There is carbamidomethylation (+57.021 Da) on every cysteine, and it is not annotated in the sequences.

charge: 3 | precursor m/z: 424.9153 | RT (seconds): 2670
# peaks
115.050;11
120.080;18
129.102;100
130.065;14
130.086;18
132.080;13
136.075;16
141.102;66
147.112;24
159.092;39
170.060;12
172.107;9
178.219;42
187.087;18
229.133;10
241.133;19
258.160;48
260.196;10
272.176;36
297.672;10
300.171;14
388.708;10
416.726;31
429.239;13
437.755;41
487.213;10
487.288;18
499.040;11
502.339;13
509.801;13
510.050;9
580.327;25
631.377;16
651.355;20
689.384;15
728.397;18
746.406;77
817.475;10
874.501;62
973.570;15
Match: LWVKDEK[GG]LK
Probability: 99%
Modifications: a diglycine remnant of ubiquitin on K7 | Formula: C59H97N15O16 | Theoretical neutral mass: 1271.7238 Da | Error: +0.2 ppm | Explained intensity: 56% | Bond coverage: 8 of 8 | Source protein: Kinesin-like protein KIF23 (KIF23, Q02241) | Organism: Homo sapiens | Order not shown by the fragments: none
Explained peaks: y1 147.11 | y2 260.20 | y3 502.34 | y4 631.38 | y5 746.41 | y6 874.50 | y6++ 437.76 | y7 973.57 | y7++ 487.29 | y8++ 580.33 | b2 300.17 | y1-H2O 129.10 | y1-NH3 130.09 | y5-H2O 728.40 | y6-NH3++ 429.24 | a2 272.18 | int(DEK[GG]) 487.21 | W immonium 159.09

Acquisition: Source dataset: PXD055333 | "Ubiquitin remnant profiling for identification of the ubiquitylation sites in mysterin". Taxon: Homo sapiens. The sample: strain: HEK293T; material: cells; genotype: mysterin wild type overexpression; extract: K-ε-GG ubiquitin remnant peptide enrichment. Peptides were generated by digestion with trypsin. Instrument: Orbitrap Fusion Lumos (fragmentation by HCD).